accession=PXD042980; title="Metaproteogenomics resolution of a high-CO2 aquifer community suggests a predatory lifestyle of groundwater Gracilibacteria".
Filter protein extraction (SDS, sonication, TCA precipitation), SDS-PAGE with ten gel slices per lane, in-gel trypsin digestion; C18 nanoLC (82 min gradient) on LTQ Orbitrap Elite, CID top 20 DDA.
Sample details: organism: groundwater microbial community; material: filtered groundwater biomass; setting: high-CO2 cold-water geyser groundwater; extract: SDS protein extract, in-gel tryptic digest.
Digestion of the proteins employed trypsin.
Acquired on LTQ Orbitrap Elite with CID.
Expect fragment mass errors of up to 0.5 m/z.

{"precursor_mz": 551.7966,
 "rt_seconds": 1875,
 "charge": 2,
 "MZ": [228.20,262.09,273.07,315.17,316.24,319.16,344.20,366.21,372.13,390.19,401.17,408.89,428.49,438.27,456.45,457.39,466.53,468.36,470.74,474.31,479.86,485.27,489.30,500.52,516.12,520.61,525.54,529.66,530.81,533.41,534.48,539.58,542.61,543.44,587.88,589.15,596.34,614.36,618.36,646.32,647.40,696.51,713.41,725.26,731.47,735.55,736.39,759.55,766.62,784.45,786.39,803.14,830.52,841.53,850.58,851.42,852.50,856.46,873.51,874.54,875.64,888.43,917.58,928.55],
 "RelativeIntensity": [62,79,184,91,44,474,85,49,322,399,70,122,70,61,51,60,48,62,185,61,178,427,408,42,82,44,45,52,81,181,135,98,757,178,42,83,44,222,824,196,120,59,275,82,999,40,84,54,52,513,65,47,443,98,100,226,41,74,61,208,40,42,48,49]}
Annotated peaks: y2 262.09 | b3 273.07 | y3 319.16 | a4 344.20 | y7²⁺ 366.21 | b4 372.13 | y4 390.19 | b5-NH3 468.36 | y9-H2O²⁺ 470.74 | y9²⁺ 479.86 | b5 485.27 | y5 489.30 | precursor-H2O²⁺ 542.61 | b6-H2O 596.34 | b6 614.36 | y6 618.36 | b7 713.41 | y7 731.47 | b8 784.45 | y8 830.52 | b9 841.53 | b10 928.55
ID: SGQVLEVAGSR - 0.99
Monoisotopic mass: 1101.5778 Da | Precursor error: +0.7 ppm | Share of listed intensity explained: 67% | Backbone bonds with an ion: 9 of 10 | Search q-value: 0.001 | Measured neutral mass: 1101.579 Da | Residues whose order the peaks leave open: S1-G2